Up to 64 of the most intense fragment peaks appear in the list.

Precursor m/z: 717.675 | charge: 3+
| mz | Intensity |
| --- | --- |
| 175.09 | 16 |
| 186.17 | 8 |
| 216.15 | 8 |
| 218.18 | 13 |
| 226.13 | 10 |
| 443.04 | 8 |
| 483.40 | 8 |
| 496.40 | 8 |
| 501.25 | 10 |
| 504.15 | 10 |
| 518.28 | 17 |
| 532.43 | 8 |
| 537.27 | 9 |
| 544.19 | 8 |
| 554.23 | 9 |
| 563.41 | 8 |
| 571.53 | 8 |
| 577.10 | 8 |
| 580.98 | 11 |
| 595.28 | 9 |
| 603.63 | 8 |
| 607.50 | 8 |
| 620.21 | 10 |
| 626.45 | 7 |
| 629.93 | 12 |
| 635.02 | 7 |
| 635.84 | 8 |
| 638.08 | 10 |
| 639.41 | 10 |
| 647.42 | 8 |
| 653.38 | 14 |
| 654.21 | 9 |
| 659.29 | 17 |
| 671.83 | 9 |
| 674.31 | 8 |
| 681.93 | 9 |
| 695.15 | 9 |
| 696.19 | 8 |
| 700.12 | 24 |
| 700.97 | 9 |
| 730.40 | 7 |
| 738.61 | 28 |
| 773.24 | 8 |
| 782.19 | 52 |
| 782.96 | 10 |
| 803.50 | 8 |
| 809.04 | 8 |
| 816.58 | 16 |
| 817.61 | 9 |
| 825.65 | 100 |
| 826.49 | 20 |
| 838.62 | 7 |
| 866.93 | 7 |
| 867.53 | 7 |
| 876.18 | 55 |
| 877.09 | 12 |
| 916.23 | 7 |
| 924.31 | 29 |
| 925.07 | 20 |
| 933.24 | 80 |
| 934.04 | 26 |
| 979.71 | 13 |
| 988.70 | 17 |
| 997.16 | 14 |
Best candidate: ASQNTSSSNNSTRGTQNQLR (prob. 99%)
Chemical formula: C81H139N33O36; Explained intensity: 43%; Bonds covered: 10 of 19; Organism: Mus musculus; Observed mass: 2150.003 Da; Residues the ladder does not order: A1-S2, T12-L19
What each peak is:
175.09 y1
537.27 y9^2+
580.98 y10^2+
638.08 y11^2+
695.15 y12^2+
782.19 y14^2+
825.65 y15^2+
876.18 y16^2+
933.24 y17^2+
997.16 y18^2+
496.40 b10^2+
866.93 y16-18^2+
738.61 y13^2+ or b15-18^2+
816.58 y7 or y15-18^2+

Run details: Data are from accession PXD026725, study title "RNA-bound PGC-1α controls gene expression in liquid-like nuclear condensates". Sampled organism(s): Mus musculus. enzyme=trypsin. Fragment m/z values are accurate only to about 0.5.